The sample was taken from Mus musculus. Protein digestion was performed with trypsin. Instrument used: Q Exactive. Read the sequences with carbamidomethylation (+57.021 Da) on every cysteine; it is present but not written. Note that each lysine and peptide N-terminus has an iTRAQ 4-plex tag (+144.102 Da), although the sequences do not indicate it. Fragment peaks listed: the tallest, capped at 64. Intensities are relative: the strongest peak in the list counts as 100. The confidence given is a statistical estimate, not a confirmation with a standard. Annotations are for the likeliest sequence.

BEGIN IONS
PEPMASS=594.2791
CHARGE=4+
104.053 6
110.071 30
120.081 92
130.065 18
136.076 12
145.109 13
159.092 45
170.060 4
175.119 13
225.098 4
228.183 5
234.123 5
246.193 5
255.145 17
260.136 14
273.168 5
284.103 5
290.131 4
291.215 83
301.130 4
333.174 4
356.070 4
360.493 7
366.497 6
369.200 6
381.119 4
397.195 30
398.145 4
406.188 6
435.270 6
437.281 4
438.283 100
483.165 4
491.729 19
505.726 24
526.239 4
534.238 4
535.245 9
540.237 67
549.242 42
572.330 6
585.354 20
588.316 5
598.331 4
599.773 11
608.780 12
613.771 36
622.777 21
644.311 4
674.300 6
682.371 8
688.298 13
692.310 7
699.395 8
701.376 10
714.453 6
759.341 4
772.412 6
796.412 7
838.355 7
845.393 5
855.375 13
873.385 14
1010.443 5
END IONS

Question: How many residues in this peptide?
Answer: Number of residues: 16.

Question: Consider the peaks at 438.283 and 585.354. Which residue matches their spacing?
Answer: The spacing comes out at 147.071. That corresponds to phenylalanine (F), residue mass 147.068.

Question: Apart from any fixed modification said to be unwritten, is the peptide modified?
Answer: No reportable modification.

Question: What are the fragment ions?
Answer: 104.053 -> imm(M), 110.071 -> imm(H), 120.081 -> imm(F), 136.076 -> imm(Y), 145.109 -> cleaved tag, 159.092 -> imm(W), 225.098 -> int. HS, 260.136 -> b1, 291.215 -> y1, 301.130 -> int. YH, 366.497 -> b8³⁺, 369.200 -> a2, 397.195 -> b2, 438.283 -> y2, 505.726 -> b7²⁺, 540.237 -> b8-H2O²⁺, 549.242 -> b8²⁺, 585.354 -> y3, 613.771 -> b9-H2O²⁺, 622.777 -> b9²⁺, 682.371 -> y4-NH3, 688.298 -> b10²⁺, 692.310 -> b5-H2O, 699.395 -> y4, 796.412 -> y5-NH3, 838.355 -> b12²⁺, 845.393 -> a6, 855.375 -> b6-H2O, 873.385 -> b6, 1010.443 -> b7

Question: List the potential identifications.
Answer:
* DHPESYHSFMWNNFFK (0.99)